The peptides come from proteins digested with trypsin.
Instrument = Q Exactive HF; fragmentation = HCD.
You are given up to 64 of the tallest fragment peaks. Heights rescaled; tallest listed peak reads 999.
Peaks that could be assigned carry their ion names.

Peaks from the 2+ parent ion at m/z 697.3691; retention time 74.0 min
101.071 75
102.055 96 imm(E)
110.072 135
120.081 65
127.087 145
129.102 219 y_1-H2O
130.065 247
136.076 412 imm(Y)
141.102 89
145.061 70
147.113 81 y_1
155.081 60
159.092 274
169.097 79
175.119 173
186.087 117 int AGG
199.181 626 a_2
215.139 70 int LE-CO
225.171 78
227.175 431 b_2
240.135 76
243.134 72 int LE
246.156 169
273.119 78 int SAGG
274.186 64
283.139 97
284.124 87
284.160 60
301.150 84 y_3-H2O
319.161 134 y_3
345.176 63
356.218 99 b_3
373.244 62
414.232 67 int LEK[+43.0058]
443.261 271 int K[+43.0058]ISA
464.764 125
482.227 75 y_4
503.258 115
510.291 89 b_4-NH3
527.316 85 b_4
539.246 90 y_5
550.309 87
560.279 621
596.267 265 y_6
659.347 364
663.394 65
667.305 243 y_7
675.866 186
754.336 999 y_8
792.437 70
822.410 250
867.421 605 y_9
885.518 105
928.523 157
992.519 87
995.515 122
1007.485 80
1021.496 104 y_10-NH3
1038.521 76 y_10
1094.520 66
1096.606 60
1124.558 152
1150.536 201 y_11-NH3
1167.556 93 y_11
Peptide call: LLEK[+43.0058]ISAGGYGDK
Probability correct: 90%
Modified residues: carbamylation on K4; Molecular formula: C61H100N16O21; Monoisotopic mass: 1392.7249 Da